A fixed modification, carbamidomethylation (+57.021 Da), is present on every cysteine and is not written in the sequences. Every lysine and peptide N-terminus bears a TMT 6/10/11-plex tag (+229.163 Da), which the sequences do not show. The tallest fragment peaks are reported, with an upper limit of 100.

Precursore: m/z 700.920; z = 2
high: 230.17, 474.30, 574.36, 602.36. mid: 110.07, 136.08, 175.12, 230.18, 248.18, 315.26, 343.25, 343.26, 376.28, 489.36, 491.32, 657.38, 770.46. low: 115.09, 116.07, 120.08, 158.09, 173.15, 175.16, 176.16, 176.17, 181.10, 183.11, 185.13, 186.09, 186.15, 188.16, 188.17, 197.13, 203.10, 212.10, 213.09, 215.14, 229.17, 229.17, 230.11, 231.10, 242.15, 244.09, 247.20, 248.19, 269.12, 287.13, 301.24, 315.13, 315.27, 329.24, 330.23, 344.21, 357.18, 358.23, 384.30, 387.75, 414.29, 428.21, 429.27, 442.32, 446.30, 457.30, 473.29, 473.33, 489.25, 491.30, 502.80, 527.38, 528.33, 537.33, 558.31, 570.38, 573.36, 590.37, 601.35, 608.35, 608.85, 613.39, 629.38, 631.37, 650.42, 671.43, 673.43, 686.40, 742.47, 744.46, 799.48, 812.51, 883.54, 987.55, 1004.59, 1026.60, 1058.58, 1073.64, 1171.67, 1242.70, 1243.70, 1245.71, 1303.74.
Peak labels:
- 175.12: y1 +R
- 631.37: y5
- 744.46: y6 +L
- 987.55: y8 +NE
- 1058.58: y9 +A
- 343.25: b1 +I
- 414.29: b2 +A
- 528.33: b3 +N
- 657.38: b4 +E
- 770.46: b5 +L
- 883.54: b6 +L
- 158.09: y1-NH3
- 287.13: y2-NH3
- 315.26: a1
- 629.38: a4
- 742.47: a5
- 230.17: whole tag
Sequences that fit:
#1 IANELLLTER [0.99]
Elemental formula: C59[13C]4H110N15[15N]O19; Bonds covered: 7 of 9; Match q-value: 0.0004; Order not fixed by the main ion series: L7-E9
Probably mixed in: VIQEIVDK (2+), giving y1 376.28, b2 442.32, y2 491.30, b3 570.38, y3 590.37, b5 812.51, b7 1026.60, y7 1073.64

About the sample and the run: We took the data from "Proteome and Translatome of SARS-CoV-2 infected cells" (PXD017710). The sample originates from Homo sapiens. Sample conditions: run type: fraction series; material: cells; fraction: 4. Protease for the digest: trypsin. Instrument: Q Exactive HF (fragmentation by HCD).